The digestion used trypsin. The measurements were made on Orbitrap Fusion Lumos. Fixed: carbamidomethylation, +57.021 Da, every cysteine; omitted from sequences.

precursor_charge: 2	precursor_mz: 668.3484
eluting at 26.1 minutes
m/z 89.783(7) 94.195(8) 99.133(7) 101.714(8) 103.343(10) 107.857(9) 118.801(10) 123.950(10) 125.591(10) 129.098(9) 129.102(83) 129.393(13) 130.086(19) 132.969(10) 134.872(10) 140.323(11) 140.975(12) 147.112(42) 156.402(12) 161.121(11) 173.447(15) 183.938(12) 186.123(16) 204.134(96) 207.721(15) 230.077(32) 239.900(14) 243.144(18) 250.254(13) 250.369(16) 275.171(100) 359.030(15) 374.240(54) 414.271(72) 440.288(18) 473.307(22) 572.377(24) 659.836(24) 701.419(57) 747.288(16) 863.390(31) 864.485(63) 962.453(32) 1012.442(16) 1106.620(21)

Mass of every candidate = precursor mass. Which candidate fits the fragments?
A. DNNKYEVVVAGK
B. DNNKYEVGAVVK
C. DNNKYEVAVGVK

Choose A, DNNKYEVVVAGK.

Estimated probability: 99%
Matched peaks: y1 147.112; y2 204.134; y3 275.171; y4 374.240; y5 473.307; y6 572.377; y7 701.419; y8 864.485; y10 1106.620; b2 230.077; b7 863.390; b8 962.453; y1-H2O 129.102; y1-NH3 130.086; y2-H2O 186.123; b6-NH3 747.288; precursor-NH3^2 659.836; internal NK 243.144